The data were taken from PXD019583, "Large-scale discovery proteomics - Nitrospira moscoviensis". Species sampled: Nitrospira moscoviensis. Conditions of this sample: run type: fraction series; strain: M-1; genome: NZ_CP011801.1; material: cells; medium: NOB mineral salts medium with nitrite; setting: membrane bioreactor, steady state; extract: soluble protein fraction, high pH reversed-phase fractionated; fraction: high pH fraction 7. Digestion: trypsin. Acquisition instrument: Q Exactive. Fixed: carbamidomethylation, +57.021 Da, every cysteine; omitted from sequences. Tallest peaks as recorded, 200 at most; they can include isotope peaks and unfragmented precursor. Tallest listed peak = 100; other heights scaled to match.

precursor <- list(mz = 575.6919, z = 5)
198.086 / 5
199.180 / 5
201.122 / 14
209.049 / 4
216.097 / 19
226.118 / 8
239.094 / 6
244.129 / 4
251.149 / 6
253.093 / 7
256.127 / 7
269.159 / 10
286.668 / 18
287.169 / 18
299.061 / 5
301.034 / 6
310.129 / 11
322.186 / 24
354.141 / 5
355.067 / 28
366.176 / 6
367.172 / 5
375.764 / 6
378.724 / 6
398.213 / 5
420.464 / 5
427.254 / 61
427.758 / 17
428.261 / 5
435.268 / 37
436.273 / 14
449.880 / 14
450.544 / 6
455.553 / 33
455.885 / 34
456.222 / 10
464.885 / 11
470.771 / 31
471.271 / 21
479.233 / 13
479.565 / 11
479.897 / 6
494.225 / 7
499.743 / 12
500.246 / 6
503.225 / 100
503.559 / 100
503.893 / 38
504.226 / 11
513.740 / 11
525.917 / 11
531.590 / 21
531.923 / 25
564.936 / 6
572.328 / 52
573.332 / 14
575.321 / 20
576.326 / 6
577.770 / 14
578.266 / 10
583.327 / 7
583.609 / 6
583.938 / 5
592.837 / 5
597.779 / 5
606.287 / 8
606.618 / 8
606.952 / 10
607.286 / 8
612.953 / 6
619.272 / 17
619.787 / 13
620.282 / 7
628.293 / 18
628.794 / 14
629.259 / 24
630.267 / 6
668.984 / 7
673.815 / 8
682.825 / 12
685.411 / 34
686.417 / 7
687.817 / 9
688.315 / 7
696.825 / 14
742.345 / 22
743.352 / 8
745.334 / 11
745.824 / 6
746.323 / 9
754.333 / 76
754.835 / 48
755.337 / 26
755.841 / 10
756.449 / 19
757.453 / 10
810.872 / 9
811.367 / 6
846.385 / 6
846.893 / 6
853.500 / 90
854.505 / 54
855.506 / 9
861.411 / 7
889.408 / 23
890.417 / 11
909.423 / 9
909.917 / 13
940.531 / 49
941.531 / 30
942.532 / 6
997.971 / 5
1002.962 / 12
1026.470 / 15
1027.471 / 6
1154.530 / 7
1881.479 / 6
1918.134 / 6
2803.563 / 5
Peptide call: GNDRGELFHQTHDIAGSVSPALHLFR (high)
PTMs: none
Molecular formula: C126H192N40O38
Theoretical neutral mass: 2873.4321 Da
Mass error: -3.1 ppm
Bonds covered: 18 of 25
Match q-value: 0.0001
From protein: Dyp-type peroxidase (NITMOv2_0083, A0A0K2G6G9)
Residues: 90-115
Residues the ladder does not order: G1-E6, S17-V18, F25-R26
Explained peaks: 198.09 [int AGS-H2O]; 216.10 [int AGS]; 226.12 [int GSV-H2O]; 244.13 [int GSV]; 251.15 [int LH]; 253.09 [int HD]; 256.13 [int SPA]; 286.67 [y4(2+)]; 322.19 [y2]; 354.14 [int THD]; 366.18 [int HDI]; 367.17 [int HQT]; 378.72 [y6(2+)]; 427.25 [y7(2+)]; 427.76 [y7(2+) iso1]; 428.26 [y7(2+) iso2]; 435.27 [y3]; 436.27 [y3 iso1]; 464.89 [b12(3+)]; 470.77 [y8(2+)]; 471.27 [y8(2+) iso1]; 503.23 [b13(3+)]; 503.56 [b13(3+) iso1]; 503.89 [b13(3+) iso2]; 504.23 [int HQTH]; 513.74 [b9(2+)]; 572.33 [y4]; 573.33 [y4 iso1]; 577.77 [b10(2+)]; 578.27 [b10(2+) iso1]; 583.33 [y11-H2O(2+)]; 583.61 [b16(3+)]; 583.94 [b16(3+) iso1]; 628.29 [b11(2+)]; 628.79 [b11(2+) iso1]; 629.26 [b6]; 630.27 [b6 iso1]; 685.41 [y5]; 686.42 [y5 iso1]; 687.82 [b12-H2O(2+)]; 688.32 [b12-H2O(2+) iso1]; 696.83 [b12(2+)]; 742.35 [b7]; 743.35 [b7 iso1]; 745.33 [b13-H2O(2+)]; 745.82 [b13-NH3(2+)]; 746.32 [b13-NH3(2+) iso1]; 754.33 [b13(2+)]; 754.84 [b13(2+) iso1]; 755.34 [b13(2+) iso2]; 755.84 [b13(2+) iso3]; 756.45 [y6]; 757.45 [y6 iso1]; 810.87 [b14(2+)]; 811.37 [b14(2+) iso1]; 846.39 [b15(2+)]; 846.89 [b15(2+) iso1]; 853.50 [y7]; 854.51 [y7 iso1]; 855.51 [y7 iso2]; 889.41 [b8]; 890.42 [b8 iso1]; 909.42 [b17-H2O(2+)]; 909.92 [b17-NH3(2+)]; 940.53 [y8]; 941.53 [y8 iso1]; 942.53 [y8 iso2]; 1002.96 [b19-NH3(2+)]; 1026.47 [b9]; 1027.47 [b9 iso1]; 1154.53 [b10]